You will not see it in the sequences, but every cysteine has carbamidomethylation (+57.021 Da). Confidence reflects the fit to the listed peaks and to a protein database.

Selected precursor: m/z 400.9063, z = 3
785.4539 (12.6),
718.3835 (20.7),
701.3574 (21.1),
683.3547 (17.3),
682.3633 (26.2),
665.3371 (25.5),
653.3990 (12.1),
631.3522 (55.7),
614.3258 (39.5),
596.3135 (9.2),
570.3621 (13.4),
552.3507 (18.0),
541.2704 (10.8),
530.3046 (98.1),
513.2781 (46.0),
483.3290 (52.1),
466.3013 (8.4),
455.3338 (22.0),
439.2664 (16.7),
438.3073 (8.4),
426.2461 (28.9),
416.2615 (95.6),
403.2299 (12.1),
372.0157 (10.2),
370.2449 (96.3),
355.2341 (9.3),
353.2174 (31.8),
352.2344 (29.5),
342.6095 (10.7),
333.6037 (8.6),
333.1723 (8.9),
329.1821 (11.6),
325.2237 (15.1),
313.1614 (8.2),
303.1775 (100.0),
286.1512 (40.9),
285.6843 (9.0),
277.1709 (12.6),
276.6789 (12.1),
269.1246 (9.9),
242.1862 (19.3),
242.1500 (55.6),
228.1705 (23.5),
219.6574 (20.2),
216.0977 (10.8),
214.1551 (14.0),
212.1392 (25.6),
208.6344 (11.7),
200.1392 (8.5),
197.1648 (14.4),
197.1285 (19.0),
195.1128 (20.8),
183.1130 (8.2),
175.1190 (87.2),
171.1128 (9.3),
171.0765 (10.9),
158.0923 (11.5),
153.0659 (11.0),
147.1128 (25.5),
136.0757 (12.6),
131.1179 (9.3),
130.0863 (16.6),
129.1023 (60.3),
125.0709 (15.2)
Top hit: KLQISTNLQR
Confidence in the match: secure
Theoretical neutral mass: 1199.6986 Da; Mass error: -1.3 ppm; Matched intensity: 67%; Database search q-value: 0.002; Source protein: DNA repair protein RAD50 (RAD50, Q92878); Protein positions: 874-883; Species: Homo sapiens; Neutral mass: 1199.697 Da; Cleavage: one end was not made by the enzyme
Fragment matches: 303.1775 is y2, 530.3046 is y4, 370.2449 is b3, 416.2615 is y3, 175.1190 is y1, 631.3522 is y5, 242.1500 is internal LQ, 483.3290 is b4, 513.2781 is y4-17, 286.1512 is y2-17, 614.3258 is y5-17, 353.2174 is b3-17, 352.2344 is b3-18, 455.3338 is a4, 701.3574 is y6-17, 718.3835 is y6, 242.1862 is b2, 552.3507 is b5-18, 214.1551 is internal LQ-28, 570.3621 is b5, 785.4539 is b7, 277.1709 is b5-17^2+, 653.3990 is b6-18, 276.6789 is b5-18^2+, 208.6344 is y3^2+, 329.1821 is internal QIS, 158.0923 is y1-17, 216.0977 is internal TN, 355.2341 is internal LQI, 285.6843 is b5^2+, 466.3013 is b4-17

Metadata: The sample is from Homo sapiens. Recorded for this sample: material: purified recombinant MRN complex with ATM and DNA; strain: Expi293F (expression host); treatment: BS3 crosslinking with 80 bp dsDNA, ATP and ATM; extract: in-gel trypsin digest. Proteolytic enzyme: trypsin. Source instrument: Orbitrap Exploris 480. Charge deconvolution was applied to those fragments whose charge was readable.